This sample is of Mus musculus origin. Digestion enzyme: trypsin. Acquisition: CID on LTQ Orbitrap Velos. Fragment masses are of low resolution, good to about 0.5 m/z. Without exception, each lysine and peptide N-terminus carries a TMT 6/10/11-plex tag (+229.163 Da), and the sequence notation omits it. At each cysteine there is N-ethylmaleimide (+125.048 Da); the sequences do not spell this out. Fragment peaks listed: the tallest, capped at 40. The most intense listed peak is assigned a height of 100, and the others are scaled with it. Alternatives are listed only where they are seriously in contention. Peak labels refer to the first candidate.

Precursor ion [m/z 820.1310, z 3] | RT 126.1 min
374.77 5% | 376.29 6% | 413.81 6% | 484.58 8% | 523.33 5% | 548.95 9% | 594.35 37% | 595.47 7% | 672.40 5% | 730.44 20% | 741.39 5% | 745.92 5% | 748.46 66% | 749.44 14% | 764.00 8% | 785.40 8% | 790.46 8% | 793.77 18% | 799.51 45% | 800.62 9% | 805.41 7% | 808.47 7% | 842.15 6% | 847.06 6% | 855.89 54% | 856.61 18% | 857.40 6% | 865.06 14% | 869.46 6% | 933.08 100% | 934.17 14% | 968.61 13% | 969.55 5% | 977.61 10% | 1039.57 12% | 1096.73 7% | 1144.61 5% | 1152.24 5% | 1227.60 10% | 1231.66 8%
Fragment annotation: b17^2+ = 933.08; y5 = 748.46; b15^2+ = 855.89; b14^2+ = 799.51; y3 = 594.35; y5-H2O = 730.44; y5 13C = 749.44; b7 = 968.61; b8 = 1039.57; b10 = 1227.60; b9^2+ = 548.95; y10 = 1231.66; b14-H2O^2+ = 790.46; b13^2+ = 764.00; y3 13C = 595.47; b9 = 1096.73; b15-H2O^2+ = 847.06; b6 = 869.46; y1 = 376.29; y5^2+ = 374.77; b7 13C = 969.55; y9 = 1144.61; y2 = 523.33; y13^2+ = 745.92; b5 = 741.39
Candidate: IIGLDQVAGMSET[Dehydrated]ALPGAFK
Certainty: possible, 40%
Alternatives: IIGLDQVAGMSE[Dehydrated]TALPGAFK (unlikely, 30%); IIGLDQVAGMS[Dehydrated]ETALPGAFK (unlikely, 20%)
Same sequence; the site is what is uncertain.
Protein's organism: Mus musculus | Neutral mass: 2457.371 Da